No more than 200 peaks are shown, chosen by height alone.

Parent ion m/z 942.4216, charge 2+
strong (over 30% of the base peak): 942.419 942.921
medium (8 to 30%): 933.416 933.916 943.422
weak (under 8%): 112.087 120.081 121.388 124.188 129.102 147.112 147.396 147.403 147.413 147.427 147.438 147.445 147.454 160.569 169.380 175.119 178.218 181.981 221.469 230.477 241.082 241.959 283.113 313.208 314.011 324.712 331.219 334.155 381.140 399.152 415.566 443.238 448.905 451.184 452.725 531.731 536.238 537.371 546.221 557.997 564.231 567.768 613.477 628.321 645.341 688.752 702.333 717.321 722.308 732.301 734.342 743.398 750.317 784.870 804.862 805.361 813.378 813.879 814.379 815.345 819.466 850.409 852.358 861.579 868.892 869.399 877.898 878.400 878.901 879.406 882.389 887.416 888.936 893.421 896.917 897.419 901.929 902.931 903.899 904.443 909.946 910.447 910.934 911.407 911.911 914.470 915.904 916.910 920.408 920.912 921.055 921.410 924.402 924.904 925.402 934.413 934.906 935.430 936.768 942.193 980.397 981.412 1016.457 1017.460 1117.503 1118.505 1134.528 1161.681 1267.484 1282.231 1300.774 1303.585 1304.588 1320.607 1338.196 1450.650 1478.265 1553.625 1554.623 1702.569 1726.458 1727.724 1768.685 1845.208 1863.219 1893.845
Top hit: EEGTFWTEC[Carbamidomethyl]VGQERR (99%)
Modifications: carbamidomethylation on C9; Molecular formula: C79H118N24O28S; Precursor mass error: +1.0 ppm; Explained intensity: 93%; Cleavages seen: 10 of 14; Stretches of unproven order: T7-E8, C9-V10, G11-E13
Annotation:
112.087  immonium R-NH3
120.081  immonium F
175.119  y1+
241.082  b2-H2O+
313.208  y2-H2O+
331.219  y2+
334.155  internal FW
399.152  b4-H2O+
443.238  y3-NH3+
452.725  y7++
536.238  a5+
546.221  b5-H2O+
564.231  b5+
567.768  y9++
628.321  y5-NH3+
645.341  y5+
732.301  b6-H2O+
734.342  y11++
750.317  b6+
784.870  y12++
804.862  y13-NH3++
805.361  y13-NH3++ isotope
813.378  y13++
813.879  y13++ isotope
814.379  y13++ 2nd isotope
868.892  y14-H2O++
869.399  y14-H2O++ isotope
877.898  y14++
878.400  y14++ isotope
878.901  y14++ 2nd isotope
879.406  y14++ 3rd isotope
887.416  y7-NH3+
904.443  y7+
933.416  p-H2O++
933.916  p-H2O++ isotope
934.413  p-H2O++ 2nd isotope
942.419  p++
942.921  p++ isotope
943.422  p++ 2nd isotope
980.397  b8+
1016.457  y8-NH3+
1017.460  y8-NH3+ isotope
1117.503  y9-NH3+
1118.505  y9-NH3+ isotope
1134.528  y9+
1303.585  y10-NH3+
1304.588  y10-NH3+ isotope
1320.607  y10+
1450.650  y11-NH3+
1553.625  b13+
1554.623  b13+ isotope

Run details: Dissociation method: HCD. The peptides are synthetic standards.